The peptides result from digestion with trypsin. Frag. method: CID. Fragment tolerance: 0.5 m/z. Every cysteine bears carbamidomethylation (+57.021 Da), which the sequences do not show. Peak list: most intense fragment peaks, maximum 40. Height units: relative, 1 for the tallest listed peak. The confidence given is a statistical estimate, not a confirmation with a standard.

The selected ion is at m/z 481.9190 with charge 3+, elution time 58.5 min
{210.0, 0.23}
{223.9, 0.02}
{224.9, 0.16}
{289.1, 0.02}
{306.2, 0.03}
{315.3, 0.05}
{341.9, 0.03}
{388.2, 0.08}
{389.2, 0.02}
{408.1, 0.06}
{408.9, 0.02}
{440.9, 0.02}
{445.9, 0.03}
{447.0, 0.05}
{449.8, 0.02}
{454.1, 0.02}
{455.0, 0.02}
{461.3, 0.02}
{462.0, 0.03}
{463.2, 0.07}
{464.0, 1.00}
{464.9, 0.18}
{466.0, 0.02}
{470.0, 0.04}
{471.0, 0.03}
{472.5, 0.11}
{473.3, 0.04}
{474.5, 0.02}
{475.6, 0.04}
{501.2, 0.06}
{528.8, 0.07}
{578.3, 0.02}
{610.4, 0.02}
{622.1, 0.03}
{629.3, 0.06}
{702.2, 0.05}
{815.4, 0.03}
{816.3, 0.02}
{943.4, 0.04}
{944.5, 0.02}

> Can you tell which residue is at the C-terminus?
Arginine (R)

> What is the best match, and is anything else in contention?
* AESLDDAIQIVNR (very strong, 99%)

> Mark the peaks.
b9²⁺ 472.5; y3 388.2; b9-H2O²⁺ 463.2; b10²⁺ 528.8; y4 501.2; b8²⁺ 408.1; y5 629.3; y5²⁺ 315.3; b7 702.2; b9 943.4; b8 815.4; y3 13C 389.2; y2 289.1; b9 13C 944.5; b8 13C 816.3

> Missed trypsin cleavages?
No.

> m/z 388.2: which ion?
The peak at m/z 388.2 is assigned to y3, which represents the last 3 residues (VNR), charge 1+.

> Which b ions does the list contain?
b7, b8, b9 and b10.

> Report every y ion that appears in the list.
y2, y3, y4 and y5.